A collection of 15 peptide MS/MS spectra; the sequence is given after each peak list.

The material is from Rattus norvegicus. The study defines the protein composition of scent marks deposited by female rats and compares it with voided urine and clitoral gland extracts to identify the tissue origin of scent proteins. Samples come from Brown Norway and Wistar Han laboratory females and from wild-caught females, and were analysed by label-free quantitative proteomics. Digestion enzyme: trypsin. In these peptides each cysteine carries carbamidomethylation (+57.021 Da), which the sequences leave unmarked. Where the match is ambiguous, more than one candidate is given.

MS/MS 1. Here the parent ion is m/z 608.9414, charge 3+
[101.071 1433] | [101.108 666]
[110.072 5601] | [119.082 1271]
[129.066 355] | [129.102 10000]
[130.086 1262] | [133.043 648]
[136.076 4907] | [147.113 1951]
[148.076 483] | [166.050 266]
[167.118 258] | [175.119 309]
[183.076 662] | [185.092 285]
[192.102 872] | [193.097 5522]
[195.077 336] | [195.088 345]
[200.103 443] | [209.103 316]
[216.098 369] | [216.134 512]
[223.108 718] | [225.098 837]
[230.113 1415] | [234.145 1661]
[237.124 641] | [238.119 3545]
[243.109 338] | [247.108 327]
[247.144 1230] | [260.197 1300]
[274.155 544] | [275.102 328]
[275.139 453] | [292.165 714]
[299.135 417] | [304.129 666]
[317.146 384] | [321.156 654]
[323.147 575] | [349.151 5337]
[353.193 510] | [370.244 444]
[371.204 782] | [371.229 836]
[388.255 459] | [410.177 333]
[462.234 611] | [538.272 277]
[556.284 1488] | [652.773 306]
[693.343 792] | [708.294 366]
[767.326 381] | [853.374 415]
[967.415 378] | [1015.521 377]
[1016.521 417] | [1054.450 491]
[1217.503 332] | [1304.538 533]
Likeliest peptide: KYTQSYSNCHGQHSK (very strong, 99%)
Matched intensity: 55%
Bond coverage: 11 of 14
Precursor neutral mass: 1823.802 Da
Order not shown by the fragments: K1-Y2, T3-Q4, G11-Q12
Annotation: imm Q at 101.071, a1+ at 101.108, imm H at 110.072, y1-H2O+ at 129.102, y1-NH3+ at 130.086, imm C(cam) at 133.043, imm Y at 136.076, y1+ at 147.113, y2-H2O+ at 216.134, y2+ at 234.145, b2-H2O+ at 274.155, b2-NH3+ at 275.139, b2+ at 292.165, internal TQS-H2O at 299.135, internal TQS at 317.146, internal HGQ at 323.147, y3-H2O+ at 353.193, y3+ at 371.204, internal GQHS at 410.177, y5-H2O+ at 538.272, y5+ at 556.284, y11++ at 652.773, y6+ at 693.343, y12-NH3++ at 708.294, y13++ at 767.326, y7+ at 853.374, y8+ at 967.415, y9+ at 1054.450, y10+ at 1217.503, y11+ at 1304.538

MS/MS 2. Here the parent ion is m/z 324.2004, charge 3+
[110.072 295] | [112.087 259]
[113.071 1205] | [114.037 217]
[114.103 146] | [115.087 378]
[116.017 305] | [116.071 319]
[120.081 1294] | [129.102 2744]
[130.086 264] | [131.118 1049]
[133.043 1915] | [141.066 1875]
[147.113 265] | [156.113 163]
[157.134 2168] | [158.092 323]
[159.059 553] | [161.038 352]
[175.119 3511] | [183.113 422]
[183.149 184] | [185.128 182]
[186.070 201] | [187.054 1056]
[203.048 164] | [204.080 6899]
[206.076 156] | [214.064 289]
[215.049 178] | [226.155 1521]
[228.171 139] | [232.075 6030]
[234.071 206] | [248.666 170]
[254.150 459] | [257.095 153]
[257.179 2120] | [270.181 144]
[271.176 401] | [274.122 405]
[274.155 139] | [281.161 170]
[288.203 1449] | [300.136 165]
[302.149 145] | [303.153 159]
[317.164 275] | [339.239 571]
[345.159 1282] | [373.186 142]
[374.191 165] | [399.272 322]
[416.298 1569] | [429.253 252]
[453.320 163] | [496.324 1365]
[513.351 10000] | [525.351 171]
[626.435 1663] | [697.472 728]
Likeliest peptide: LCAIPKLR (very strong, 99%)
Matched intensity: 73%
Bond coverage: 7 of 7
Protein's organism: Rattus norvegicus
Precursor neutral mass: 969.579 Da
Order not shown by the fragments: none
Annotation: imm R-NH3 at 112.087, imm C(cam) at 133.043, internal AI-CO at 157.134, y1-NH3+ at 158.092, y1+ at 175.119, internal AI at 185.128, internal CA-CO at 204.080, internal PK at 226.155, internal CA at 232.075, y4-NH3++ at 248.666, y4++ at 257.179, y2-NH3+ at 271.176, b2+ at 274.122, y2+ at 288.203, a3+ at 317.164, internal IPK at 339.239, b3+ at 345.159, y3-NH3+ at 399.272, y3+ at 416.298, y7++ at 429.253, y4-NH3+ at 496.324, y4+ at 513.351, y5+ at 626.435, y6+ at 697.472

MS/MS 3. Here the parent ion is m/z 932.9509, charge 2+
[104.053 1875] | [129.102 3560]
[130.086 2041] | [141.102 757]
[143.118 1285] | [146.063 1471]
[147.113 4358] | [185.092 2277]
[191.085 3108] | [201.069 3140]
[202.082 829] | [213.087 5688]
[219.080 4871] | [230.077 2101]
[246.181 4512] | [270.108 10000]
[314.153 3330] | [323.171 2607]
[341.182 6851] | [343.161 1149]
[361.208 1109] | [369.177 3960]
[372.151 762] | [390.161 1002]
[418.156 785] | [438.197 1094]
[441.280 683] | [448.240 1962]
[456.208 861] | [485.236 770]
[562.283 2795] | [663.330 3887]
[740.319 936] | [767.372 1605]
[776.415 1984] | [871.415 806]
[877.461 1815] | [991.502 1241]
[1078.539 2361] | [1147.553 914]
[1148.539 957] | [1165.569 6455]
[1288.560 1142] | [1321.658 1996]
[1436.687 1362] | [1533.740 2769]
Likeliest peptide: MSIPDGVSSNTLTNSDVK (very strong, 99%)
Matched intensity: 80%
Bond coverage: 15 of 17
Precursor neutral mass: 1863.887 Da
Order not shown by the fragments: M1-S2, G6-V7
Annotation: imm M at 104.053, y1-H2O+ at 129.102, y1-NH3+ at 130.086, y1+ at 147.113, internal PD-CO at 185.092, a2+ at 191.085, b2-H2O+ at 201.069, internal SN at 202.082, internal PD at 213.087, b2+ at 219.080, y2+ at 246.181, internal PDG at 270.108, b3-H2O+ at 314.153, y3+ at 361.208, internal PDGV at 369.177, internal SSNT at 390.161, internal TNSD at 418.156, y4+ at 448.240, internal PDGVS at 456.208, y5+ at 562.283, y6+ at 663.330, y15++ at 767.372, y7+ at 776.415, y8+ at 877.461, y9+ at 991.502, y10+ at 1078.539, y11-H2O+ at 1147.553, y11-NH3+ at 1148.539, y11+ at 1165.569, y13+ at 1321.658, y14+ at 1436.687, y15+ at 1533.740

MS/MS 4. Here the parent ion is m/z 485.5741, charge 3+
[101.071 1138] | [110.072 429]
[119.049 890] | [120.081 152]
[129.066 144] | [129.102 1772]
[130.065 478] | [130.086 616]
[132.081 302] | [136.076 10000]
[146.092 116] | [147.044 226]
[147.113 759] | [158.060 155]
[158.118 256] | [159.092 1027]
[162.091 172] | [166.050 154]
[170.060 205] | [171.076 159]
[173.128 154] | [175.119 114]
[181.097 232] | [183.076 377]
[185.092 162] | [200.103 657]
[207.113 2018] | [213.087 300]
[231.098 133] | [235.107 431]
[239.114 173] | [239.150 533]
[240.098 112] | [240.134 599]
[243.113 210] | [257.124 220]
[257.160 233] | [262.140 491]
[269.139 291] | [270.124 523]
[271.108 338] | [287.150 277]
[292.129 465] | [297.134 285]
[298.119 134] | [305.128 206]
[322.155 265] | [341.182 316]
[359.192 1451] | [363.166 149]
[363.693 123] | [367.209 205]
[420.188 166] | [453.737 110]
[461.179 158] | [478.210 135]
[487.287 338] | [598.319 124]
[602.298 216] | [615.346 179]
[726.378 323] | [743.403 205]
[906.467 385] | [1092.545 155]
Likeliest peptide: YAQWYQQKPDK (very strong, 99%)
Matched intensity: 73%
Bond coverage: 9 of 10
Protein's organism: Rattus norvegicus
Precursor neutral mass: 1453.700 Da
Order not shown by the fragments: Y1-A2
Annotation: imm Q at 101.071, y1-H2O+ at 129.102, y1-NH3+ at 130.086, imm Y at 136.076, y1+ at 147.113, imm W at 159.092, internal PD-CO at 185.092, internal AQ at 200.103, a2+ at 207.113, internal PD at 213.087, b2+ at 235.107, internal QQ at 257.124, internal QK at 257.160, y2+ at 262.140, internal YQ at 292.129, y3-H2O+ at 341.182, y3+ at 359.192, b3+ at 363.166, y6-NH3++ at 363.693, internal YQQ at 420.188, y7++ at 453.737, internal QWY at 478.210, y4+ at 487.287, y5-NH3+ at 598.319, y9-NH3++ at 602.298, y5+ at 615.346, y6-NH3+ at 726.378, y6+ at 743.403, y7+ at 906.467, y8+ at 1092.545

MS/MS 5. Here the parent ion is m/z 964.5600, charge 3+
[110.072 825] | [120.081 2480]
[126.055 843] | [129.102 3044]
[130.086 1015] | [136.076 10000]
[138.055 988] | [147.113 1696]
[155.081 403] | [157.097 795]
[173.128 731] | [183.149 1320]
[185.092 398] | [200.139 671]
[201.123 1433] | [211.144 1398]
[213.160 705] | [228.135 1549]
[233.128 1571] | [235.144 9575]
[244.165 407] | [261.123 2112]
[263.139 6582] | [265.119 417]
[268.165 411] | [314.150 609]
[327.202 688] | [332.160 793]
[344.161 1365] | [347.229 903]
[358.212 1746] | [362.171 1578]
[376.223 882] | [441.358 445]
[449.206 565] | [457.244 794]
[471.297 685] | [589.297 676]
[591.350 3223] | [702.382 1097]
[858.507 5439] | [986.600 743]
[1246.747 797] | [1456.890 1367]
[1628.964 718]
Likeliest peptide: YVLSPYTLNLVATPLFLKPGIPFSIK (strong, 90%)
Matched intensity: 94%
Bond coverage: 10 of 25
Precursor neutral mass: 2890.658 Da
Order not shown by the fragments: Y1-V2, S4-V11, A12-T13, P14-L15, F16-L17, P19-I21, P22-F23, S24-I25
Annotation: imm F at 120.081, y1-H2O+ at 129.102, y1-NH3+ at 130.086, imm Y at 136.076, y1+ at 147.113, internal PG at 155.081, internal SP-CO at 157.097, internal LS-CO at 173.128, internal PL-CO at 183.149, internal SP at 185.092, internal LN-CO at 200.139, internal LS at 201.123, internal PL at 211.144, internal VL at 213.160, internal LN at 228.135, internal PY-CO at 233.128, a2+ at 235.144, internal PY at 261.123, b2+ at 263.139, internal YT at 265.119, internal PGI at 268.165, internal PFS-H2O at 314.150, internal NLV at 327.202, internal PFS at 332.160, internal PYT-H2O at 344.161, y3+ at 347.229, b3-H2O+ at 358.212, internal PYT at 362.171, b3+ at 376.223, internal SPYT at 449.206, internal PLFL at 471.297, internal PYTLN at 589.297, y5+ at 591.350, internal PYTLNL at 702.382, y8+ at 858.507, y9+ at 986.600, y11+ at 1246.747, y13+ at 1456.890, y15+ at 1628.964

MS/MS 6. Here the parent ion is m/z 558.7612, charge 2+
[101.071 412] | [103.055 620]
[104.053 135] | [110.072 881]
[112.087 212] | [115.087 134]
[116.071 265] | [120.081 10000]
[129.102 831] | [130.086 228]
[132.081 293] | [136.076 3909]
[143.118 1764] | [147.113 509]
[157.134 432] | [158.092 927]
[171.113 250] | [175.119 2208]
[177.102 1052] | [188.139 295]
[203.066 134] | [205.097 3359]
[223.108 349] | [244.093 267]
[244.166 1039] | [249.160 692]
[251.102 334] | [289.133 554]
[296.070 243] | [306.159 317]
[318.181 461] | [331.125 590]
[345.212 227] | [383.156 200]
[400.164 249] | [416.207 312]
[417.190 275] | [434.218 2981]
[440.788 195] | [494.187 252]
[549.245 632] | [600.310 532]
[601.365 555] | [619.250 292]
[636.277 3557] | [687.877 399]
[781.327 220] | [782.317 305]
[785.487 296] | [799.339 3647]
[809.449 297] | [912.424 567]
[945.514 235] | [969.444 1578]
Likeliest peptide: FGLYSDQMR (very strong, 99%)
Matched intensity: 81%
Bond coverage: 8 of 8
Protein's organism: Rattus norvegicus
Precursor neutral mass: 1115.508 Da
Order not shown by the fragments: none
Annotation: imm Q at 101.071, imm M at 104.053, imm R-NH3 at 112.087, imm F at 120.081, imm Y at 136.076, internal GL-CO at 143.118, y1-NH3+ at 158.092, internal GL at 171.113, y1+ at 175.119, a2+ at 177.102, internal SD at 203.066, b2+ at 205.097, internal YS-CO at 223.108, internal DQ at 244.093, internal YS at 251.102, y2-NH3+ at 289.133, y2+ at 306.159, b3+ at 318.181, internal SDQ at 331.125, y3-H2O+ at 416.207, y3-NH3+ at 417.190, y3+ at 434.218, internal YSDQ at 494.187, y4+ at 549.245, y5-NH3+ at 619.250, y5+ at 636.277, y6-H2O+ at 781.327, y6-NH3+ at 782.317, y6+ at 799.339, y7+ at 912.424, y8+ at 969.444

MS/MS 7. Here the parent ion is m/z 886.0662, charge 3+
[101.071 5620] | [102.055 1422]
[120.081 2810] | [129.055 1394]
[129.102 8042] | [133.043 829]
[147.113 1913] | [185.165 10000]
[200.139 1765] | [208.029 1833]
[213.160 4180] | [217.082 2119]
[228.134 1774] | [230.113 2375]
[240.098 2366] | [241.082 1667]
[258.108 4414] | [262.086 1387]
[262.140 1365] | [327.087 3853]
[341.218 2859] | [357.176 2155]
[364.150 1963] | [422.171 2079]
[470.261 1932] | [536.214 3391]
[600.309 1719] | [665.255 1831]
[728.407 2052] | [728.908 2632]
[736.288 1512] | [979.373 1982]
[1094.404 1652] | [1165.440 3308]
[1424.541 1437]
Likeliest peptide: LVQEVTDFAKTCVADENAENCDK (very strong, 99%)
Matched intensity: 84%
Bond coverage: 13 of 22
Protein's organism: Rattus norvegicus
Precursor neutral mass: 2655.177 Da
Order not shown by the fragments: L1-V2, V5-T11, C12-V13, E16-N17
Annotation: imm Q at 101.071, imm E at 102.055, imm F at 120.081, y1-H2O+ at 129.102, imm C(cam) at 133.043, y1+ at 147.113, a2+ at 185.165, internal AK at 200.139, b2+ at 213.160, internal TD at 217.082, internal VQ at 228.134, internal QE-CO at 230.113, internal QE-H2O at 240.098, internal QE at 258.108, internal TC at 262.086, y2+ at 262.140, b3+ at 341.218, internal VQE at 357.176, internal TDF at 364.150, y3+ at 422.171, b4+ at 470.261, y4+ at 536.214, y5+ at 665.255, y6+ at 736.288, y8+ at 979.373, y9+ at 1094.404, y10+ at 1165.440, y12+ at 1424.541

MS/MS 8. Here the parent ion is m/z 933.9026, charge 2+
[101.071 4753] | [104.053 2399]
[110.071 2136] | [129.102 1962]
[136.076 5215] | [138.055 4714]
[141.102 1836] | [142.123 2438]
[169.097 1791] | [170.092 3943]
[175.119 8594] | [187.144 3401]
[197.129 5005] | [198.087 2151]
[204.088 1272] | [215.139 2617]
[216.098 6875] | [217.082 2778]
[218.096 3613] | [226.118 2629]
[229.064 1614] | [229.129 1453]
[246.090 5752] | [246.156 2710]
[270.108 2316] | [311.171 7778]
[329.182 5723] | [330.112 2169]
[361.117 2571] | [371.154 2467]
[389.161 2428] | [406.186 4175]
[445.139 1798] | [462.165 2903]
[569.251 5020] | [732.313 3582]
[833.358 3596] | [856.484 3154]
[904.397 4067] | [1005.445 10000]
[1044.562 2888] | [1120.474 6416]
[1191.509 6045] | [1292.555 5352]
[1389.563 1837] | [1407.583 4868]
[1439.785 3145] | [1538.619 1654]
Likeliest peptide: ITNMDTADTATYYCAR (very strong, 99%)
Matched intensity: 74%
Bond coverage: 14 of 15
Precursor neutral mass: 1865.791 Da
Order not shown by the fragments: I1-T2
Annotation: imm M at 104.053, imm Y at 136.076, y1+ at 175.119, a2+ at 187.144, b2-H2O+ at 197.129, internal TN-H2O at 198.087, b2+ at 215.139, internal TN at 216.098, internal DT at 217.082, internal NM-CO at 218.096, y2-NH3+ at 229.129, internal NM at 246.090, y2+ at 246.156, b3-H2O+ at 311.171, b3+ at 329.182, internal NMD at 361.117, y3-NH3+ at 389.161, y3+ at 406.186, internal TNMD at 462.165, y4+ at 569.251, y5+ at 732.313, y6+ at 833.358, y7+ at 904.397, y8+ at 1005.445, y9+ at 1120.474, y10+ at 1191.509, y11+ at 1292.555, y12-H2O+ at 1389.563, y12+ at 1407.583, y13+ at 1538.619

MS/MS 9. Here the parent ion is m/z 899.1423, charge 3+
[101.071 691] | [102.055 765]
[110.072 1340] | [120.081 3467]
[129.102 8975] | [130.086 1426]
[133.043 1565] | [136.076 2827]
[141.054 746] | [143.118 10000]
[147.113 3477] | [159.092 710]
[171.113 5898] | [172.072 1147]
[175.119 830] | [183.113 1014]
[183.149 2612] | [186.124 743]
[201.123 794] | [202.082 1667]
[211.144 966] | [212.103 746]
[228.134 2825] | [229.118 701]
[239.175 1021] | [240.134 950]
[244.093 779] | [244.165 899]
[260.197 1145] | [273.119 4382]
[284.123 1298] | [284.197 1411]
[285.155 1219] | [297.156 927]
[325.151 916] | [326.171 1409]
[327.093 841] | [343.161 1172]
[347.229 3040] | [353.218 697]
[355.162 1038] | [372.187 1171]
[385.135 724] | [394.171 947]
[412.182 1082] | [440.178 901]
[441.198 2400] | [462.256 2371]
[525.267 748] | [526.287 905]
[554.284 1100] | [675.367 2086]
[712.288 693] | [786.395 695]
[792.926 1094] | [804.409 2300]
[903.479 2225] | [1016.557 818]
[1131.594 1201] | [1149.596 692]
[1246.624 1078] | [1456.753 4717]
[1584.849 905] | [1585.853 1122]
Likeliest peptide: GLLNGDGLSNAVKPLDDIVENVDSLK (very strong, 99%)
Matched intensity: 75%
Bond coverage: 15 of 25
Precursor neutral mass: 2694.405 Da
Order not shown by the fragments: G1-L2, G5-V12, P14-L15, N21-V22
Annotation: imm E at 102.055, y1-H2O+ at 129.102, y1-NH3+ at 130.086, a2+ at 143.118, y1+ at 147.113, b2+ at 171.113, internal NG at 172.072, internal LS-H2O at 183.113, internal PL-CO at 183.149, internal LS at 201.123, internal SN at 202.082, internal PL at 211.144, internal LN at 228.134, internal LD at 229.118, internal EN at 244.093, y2+ at 260.197, internal SNA at 273.119, b3+ at 284.197, internal LNG at 285.155, internal VEN-H2O at 325.151, internal PLD at 326.171, internal VEN at 343.161, y3+ at 347.229, internal GLSN at 372.187, internal PLDD at 441.198, y4+ at 462.256, internal PLDDI at 554.284, y6+ at 675.367, y7-H2O+ at 786.395, y14++ at 792.926, y7+ at 804.409, y8+ at 903.479, y9+ at 1016.557, y10+ at 1131.594, y22++ at 1149.596, y11+ at 1246.624, y13+ at 1456.753, y14+ at 1584.849, y14+ iso1 at 1585.853

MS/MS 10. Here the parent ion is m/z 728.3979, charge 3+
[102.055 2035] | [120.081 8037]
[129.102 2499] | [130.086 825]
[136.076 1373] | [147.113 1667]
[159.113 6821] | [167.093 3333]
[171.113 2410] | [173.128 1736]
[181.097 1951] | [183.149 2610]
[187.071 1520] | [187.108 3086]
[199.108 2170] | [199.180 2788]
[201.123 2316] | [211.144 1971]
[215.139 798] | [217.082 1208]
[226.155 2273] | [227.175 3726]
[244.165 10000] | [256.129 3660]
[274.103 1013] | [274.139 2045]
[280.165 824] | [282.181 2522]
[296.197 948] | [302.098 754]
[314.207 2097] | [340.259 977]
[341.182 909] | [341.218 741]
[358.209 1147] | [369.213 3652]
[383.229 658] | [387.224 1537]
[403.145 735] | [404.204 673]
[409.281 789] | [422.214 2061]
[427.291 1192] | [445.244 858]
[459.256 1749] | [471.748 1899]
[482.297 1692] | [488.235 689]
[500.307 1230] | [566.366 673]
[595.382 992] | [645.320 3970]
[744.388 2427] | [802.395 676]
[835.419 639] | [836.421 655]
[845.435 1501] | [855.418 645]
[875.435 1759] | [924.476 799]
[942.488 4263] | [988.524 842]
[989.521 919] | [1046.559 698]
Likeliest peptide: SVSLIILLTDGEPTVGETNPK (very strong, 99%)
Matched intensity: 72%
Bond coverage: 12 of 20
Protein's organism: Rattus norvegicus
Precursor neutral mass: 2182.172 Da
Order not shown by the fragments: S1-V2, I6-E12, G16-E17
Annotation: imm E at 102.055, y1-H2O+ at 129.102, y1-NH3+ at 130.086, y1+ at 147.113, a2+ at 159.113, internal PT-CO at 171.113, internal SL-CO at 173.128, internal PT-H2O at 181.097, internal GE at 187.071, b2+ at 187.108, internal PT at 199.108, internal LI-CO at 199.180, internal SL at 201.123, internal LT at 215.139, internal TD at 217.082, y2-H2O+ at 226.155, internal LI at 227.175, y2+ at 244.165, b3-H2O+ at 256.129, internal TDG at 274.103, b3+ at 274.139, internal SLI-H2O at 296.197, internal DGE at 302.098, internal SLI at 314.207, internal LII at 340.259, y3-NH3+ at 341.182, y3+ at 358.209, b4-H2O+ at 369.213, b4+ at 387.224, internal TDGE at 403.145, internal SLII at 427.291, y4+ at 459.256, y9++ at 471.748, b5-H2O+ at 482.297, b5+ at 500.307, b6-H2O+ at 595.382, y6+ at 645.320, y7+ at 744.388, y8+ at 845.435, y9-H2O+ at 924.476, y9+ at 942.488

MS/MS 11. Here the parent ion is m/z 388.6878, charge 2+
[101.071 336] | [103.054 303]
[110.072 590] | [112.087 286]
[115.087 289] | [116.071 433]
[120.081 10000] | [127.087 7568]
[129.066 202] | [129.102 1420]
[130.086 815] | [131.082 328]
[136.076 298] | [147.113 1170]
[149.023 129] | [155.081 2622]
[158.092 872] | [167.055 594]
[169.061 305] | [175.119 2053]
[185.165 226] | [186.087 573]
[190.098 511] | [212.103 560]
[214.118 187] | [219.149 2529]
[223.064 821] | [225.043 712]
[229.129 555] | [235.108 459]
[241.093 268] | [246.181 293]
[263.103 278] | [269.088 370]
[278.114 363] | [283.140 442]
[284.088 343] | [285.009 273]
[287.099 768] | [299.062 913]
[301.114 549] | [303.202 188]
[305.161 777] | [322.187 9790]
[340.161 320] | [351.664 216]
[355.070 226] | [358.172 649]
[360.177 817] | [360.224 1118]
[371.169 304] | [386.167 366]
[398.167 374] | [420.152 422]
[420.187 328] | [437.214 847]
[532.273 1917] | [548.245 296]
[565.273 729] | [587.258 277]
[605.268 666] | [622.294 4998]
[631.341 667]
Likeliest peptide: GPGQDFR (very strong, 99%)
Matched intensity: 68%
Bond coverage: 6 of 6
Protein's organism: Rattus norvegicus
Precursor neutral mass: 775.361 Da
Order not shown by the fragments: none
Annotation: imm Q at 101.071, imm R-NH3 at 112.087, imm F at 120.081, a2+ at 127.087, b2+ at 155.081, y1-NH3+ at 158.092, y1+ at 175.119, internal GQ at 186.087, b3+ at 212.103, internal DF-CO at 235.108, internal DF at 263.103, y4++ at 283.140, internal GQD at 301.114, y2-NH3+ at 305.161, y2+ at 322.187, b4+ at 340.161, y6-NH3++ at 351.664, y6++ at 360.177, internal PGQD at 398.167, y3-NH3+ at 420.187, y3+ at 437.214, y4-NH3+ at 548.245, y4+ at 565.273, y5-NH3+ at 605.268, y5+ at 622.294

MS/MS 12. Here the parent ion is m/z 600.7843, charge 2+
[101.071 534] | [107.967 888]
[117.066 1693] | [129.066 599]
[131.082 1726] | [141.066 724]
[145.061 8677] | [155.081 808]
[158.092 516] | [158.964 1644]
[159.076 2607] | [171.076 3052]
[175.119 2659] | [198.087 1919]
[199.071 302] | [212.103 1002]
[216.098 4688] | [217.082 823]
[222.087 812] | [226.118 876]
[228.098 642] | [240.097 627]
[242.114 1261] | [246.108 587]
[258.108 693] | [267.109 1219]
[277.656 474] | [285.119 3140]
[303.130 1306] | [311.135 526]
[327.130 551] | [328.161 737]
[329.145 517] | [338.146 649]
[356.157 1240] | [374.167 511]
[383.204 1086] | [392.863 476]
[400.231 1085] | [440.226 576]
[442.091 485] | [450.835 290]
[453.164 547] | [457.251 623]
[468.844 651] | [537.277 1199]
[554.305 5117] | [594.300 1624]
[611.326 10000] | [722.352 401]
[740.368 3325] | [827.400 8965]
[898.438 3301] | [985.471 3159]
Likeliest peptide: SGASASEGPGPQR (very strong, 99%)
Matched intensity: 83%
Bond coverage: 10 of 12
Protein's organism: Rattus norvegicus
Precursor neutral mass: 1199.554 Da
Order not shown by the fragments: S1-G2, P11-Q12
Annotation: imm Q at 101.071, a2+ at 117.066, internal GA at 129.066, internal AS-CO at 131.082, internal AS-H2O at 141.066, b2+ at 145.061, internal GP at 155.081, y1-NH3+ at 158.092, internal AS at 159.076, y1+ at 175.119, b3-H2O+ at 198.087, internal SE-H2O at 199.071, internal GPG at 212.103, b3+ at 216.098, internal SE at 217.082, internal PQ at 226.118, internal SAS-H2O at 228.098, internal SAS at 246.108, b4-H2O+ at 285.119, b4+ at 303.130, b5-H2O+ at 356.157, b5+ at 374.167, y3-NH3+ at 383.204, y3+ at 400.231, y4-NH3+ at 440.226, y4+ at 457.251, y5-NH3+ at 537.277, y5+ at 554.305, y6-NH3+ at 594.300, y6+ at 611.326, y7-H2O+ at 722.352, y7+ at 740.368, y8+ at 827.400, y9+ at 898.438, y10+ at 985.471

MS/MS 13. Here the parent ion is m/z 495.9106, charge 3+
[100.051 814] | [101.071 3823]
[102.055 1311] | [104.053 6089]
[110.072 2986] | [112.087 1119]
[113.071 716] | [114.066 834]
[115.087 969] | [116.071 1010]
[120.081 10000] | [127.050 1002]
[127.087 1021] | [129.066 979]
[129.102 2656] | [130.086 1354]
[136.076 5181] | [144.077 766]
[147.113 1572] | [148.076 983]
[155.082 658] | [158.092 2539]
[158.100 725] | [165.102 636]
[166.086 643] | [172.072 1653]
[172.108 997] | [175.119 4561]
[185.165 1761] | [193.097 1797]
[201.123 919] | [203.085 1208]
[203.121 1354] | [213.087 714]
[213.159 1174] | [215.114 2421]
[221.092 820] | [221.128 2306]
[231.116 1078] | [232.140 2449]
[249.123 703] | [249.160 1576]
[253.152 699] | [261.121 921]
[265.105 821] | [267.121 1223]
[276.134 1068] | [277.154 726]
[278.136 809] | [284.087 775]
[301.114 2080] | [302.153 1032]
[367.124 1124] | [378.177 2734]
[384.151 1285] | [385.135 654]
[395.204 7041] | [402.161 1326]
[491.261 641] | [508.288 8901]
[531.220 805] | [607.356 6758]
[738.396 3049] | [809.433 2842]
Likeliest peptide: NGETFQAMVLYGR (very strong, 99%)
Matched intensity: 78%
Bond coverage: 10 of 12
Precursor neutral mass: 1484.710 Da
Order not shown by the fragments: N1-G2, F5-Q6
Annotation: imm Q at 101.071, imm E at 102.055, imm M at 104.053, imm R-NH3 at 112.087, imm F at 120.081, imm Y at 136.076, a2+ at 144.077, y1-NH3+ at 158.092, b2+ at 172.072, y1+ at 175.119, internal VL-CO at 185.165, internal YG-CO at 193.097, internal AM at 203.085, internal MV-CO at 203.121, internal VL at 213.159, y2-NH3+ at 215.114, internal YG at 221.092, internal TF-CO at 221.128, internal MV at 231.116, y2+ at 232.140, internal TF at 249.123, internal LY-CO at 249.160, internal FQ at 276.134, internal LY at 277.154, b3-NH3+ at 284.087, b3+ at 301.114, internal AMV at 302.153, y3-NH3+ at 378.177, b4-H2O+ at 384.151, b4-NH3+ at 385.135, y3+ at 395.204, b4+ at 402.161, y4-NH3+ at 491.261, y4+ at 508.288, b5-H2O+ at 531.220, y5+ at 607.356, y6+ at 738.396, y7+ at 809.433

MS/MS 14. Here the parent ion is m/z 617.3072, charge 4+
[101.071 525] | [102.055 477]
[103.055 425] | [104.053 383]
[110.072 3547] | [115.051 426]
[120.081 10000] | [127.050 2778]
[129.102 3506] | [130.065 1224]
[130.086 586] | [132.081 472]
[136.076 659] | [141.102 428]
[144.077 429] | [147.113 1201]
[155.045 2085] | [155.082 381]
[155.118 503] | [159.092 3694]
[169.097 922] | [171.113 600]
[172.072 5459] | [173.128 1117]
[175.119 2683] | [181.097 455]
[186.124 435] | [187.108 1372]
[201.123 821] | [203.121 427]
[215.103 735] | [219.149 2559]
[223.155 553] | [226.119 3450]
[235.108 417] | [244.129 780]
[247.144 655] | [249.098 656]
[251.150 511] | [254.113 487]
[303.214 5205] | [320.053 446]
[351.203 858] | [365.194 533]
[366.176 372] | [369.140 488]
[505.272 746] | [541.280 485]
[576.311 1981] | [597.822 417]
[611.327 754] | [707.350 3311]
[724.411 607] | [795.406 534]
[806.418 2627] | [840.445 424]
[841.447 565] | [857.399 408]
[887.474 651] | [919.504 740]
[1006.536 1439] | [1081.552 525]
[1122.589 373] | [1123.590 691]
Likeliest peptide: GNVDVDKLNGDWFSIVMASDKR (strong, 90%)
Matched intensity: 58%
Bond coverage: 10 of 21
Protein's organism: Rattus norvegicus
Precursor neutral mass: 2465.200 Da
Order not shown by the fragments: G1-N2, V3-L8, N9-F13, S19-D20
Annotation: imm M at 104.053, imm F at 120.081, a2+ at 144.077, b2-NH3+ at 155.045, imm W at 159.092, y4+++ at 169.097, b2+ at 172.072, internal SI-CO at 173.128, y1+ at 175.119, internal VD-CO at 187.108, internal SI at 201.123, internal VD at 215.103, internal FS at 235.108, internal DK at 244.129, b3-NH3+ at 254.113, y2+ at 303.214, b4-NH3+ at 369.140, y4+ at 505.272, y5+ at 576.311, y6+ at 707.350, y7+ at 806.418, b8+ at 841.447, y8+ at 919.504, y9+ at 1006.536

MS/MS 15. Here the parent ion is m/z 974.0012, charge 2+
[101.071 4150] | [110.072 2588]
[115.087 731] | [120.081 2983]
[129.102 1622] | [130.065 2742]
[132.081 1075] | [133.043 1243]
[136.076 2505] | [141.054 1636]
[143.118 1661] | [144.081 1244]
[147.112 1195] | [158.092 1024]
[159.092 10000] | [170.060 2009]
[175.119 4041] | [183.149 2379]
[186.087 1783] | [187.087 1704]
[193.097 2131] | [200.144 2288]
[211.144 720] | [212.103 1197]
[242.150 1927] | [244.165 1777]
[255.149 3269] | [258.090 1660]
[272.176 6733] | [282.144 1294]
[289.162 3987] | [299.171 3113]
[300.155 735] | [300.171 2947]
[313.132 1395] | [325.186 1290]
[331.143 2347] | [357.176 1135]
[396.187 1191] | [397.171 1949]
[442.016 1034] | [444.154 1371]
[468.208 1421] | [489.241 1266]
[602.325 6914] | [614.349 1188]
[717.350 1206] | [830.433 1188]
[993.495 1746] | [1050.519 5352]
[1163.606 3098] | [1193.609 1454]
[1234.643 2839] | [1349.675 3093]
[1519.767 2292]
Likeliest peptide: WLQGLDALGYLDLAENR (very strong, 99%)
Matched intensity: 58%
Bond coverage: 13 of 16
Protein's organism: Rattus norvegicus
Precursor neutral mass: 1945.988 Da
Order not shown by the fragments: W1-L2, G4-L5, A14-E15
Annotation: imm Q at 101.071, imm Y at 136.076, y1-NH3+ at 158.092, imm W at 159.092, y1+ at 175.119, internal QG at 186.087, internal LQ at 242.150, a2+ at 272.176, y2+ at 289.162, internal LQG at 299.171, internal LDA at 300.155, b2+ at 300.171, internal GLDA at 357.176, y4+ at 489.241, y5+ at 602.325, y6+ at 717.350, y7+ at 830.433, y8+ at 993.495, y9+ at 1050.519, y10+ at 1163.606, y11+ at 1234.643, y12+ at 1349.675, y14+ at 1519.767